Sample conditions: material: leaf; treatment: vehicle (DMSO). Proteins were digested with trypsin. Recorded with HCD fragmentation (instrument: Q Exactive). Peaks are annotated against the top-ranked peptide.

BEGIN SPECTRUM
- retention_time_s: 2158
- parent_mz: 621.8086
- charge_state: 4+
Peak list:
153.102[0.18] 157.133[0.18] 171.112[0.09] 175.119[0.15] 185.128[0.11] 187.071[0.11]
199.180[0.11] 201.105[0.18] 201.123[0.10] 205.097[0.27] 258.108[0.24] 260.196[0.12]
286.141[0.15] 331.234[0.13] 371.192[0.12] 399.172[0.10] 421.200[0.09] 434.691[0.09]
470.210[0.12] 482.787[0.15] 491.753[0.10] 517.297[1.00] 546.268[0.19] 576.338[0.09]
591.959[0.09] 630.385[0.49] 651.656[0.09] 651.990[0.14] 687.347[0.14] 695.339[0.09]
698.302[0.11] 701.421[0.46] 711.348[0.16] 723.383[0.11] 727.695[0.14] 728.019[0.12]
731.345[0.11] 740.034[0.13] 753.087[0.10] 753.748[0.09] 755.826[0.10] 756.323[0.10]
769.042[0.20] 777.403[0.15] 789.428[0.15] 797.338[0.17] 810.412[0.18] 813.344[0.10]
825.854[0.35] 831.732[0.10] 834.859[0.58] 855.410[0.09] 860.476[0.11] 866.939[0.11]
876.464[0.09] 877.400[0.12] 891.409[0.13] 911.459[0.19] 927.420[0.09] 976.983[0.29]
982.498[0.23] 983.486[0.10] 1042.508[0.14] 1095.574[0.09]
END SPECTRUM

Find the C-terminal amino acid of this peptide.
Arginine (R)

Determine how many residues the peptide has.
Peptide length = 23 residues.

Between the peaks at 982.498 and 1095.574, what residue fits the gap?
The separation is 113.076, consistent with leucine or isoleucine (L/I) at residue mass 113.084.

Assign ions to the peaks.
175.119: y1, 723.383: y5, 810.412: y6, 911.459: y7, 982.498: y8, 491.753: y8(2+), 1095.574: y9, 866.939: y16(2+), 976.983: y18(2+), 651.656: y18(3+), 1042.508: y19(2+), 695.339: y19(3+), 727.695: y20(3+), 205.097: b2, 651.990: y18(3+) 13C

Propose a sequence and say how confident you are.
1) FGVPMGYGGPHAAFLATSQEYKR | 99%